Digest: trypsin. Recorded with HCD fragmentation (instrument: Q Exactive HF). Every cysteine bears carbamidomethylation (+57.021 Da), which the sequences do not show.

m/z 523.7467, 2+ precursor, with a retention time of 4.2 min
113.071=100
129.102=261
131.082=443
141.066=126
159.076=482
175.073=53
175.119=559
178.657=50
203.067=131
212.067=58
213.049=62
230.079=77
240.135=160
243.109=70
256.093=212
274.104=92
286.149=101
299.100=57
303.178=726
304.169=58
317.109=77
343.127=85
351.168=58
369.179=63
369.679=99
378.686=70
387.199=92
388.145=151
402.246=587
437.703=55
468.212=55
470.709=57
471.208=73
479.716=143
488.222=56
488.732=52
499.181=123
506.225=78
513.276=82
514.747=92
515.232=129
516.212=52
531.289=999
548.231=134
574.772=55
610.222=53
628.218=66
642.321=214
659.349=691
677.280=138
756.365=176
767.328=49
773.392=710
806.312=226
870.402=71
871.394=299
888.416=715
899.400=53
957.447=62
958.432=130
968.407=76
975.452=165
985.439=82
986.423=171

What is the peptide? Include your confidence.
  ASDNQEVQR - 0.99

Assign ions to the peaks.
131.082 a2 | 141.066 b2-H2O | 159.076 b2 | 175.073 SD-CO internal | 175.119 y1 | 203.067 SD internal | 230.079 DN internal | 243.109 NQ internal | 256.093 b3-H2O | 274.104 b3 | 286.149 y2-NH3 | 299.100 SDN-H2O internal | 303.178 y2 | 317.109 SDN internal | 378.686 y6-NH3(2+) | 387.199 y6(2+) | 388.145 b4 | 402.246 y3 | 479.716 y8-NH3(2+) | 499.181 b5-NH3 | 513.276 y4-H2O | 514.747 parent-H2O(2+) | 515.232 parent-NH3(2+) | 516.212 b5 | 531.289 y4 | 628.218 b6-NH3 | 642.321 y5-NH3 | 659.349 y5 | 756.365 y6-NH3 | 773.392 y6 | 870.402 y7-H2O | 871.394 y7-NH3 | 888.416 y7 | 957.447 y8-H2O | 958.432 y8-NH3 | 975.452 y8

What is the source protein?
Putative plakophilin-3-like (SMAX5B_003236, A0A2U9BDK6), residues 357 to 365; the same sequence is also encoded elsewhere (other genes: 2).

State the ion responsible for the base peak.
It is y4 at m/z 531.289: the last 4 residues (EVQR), charge 1+.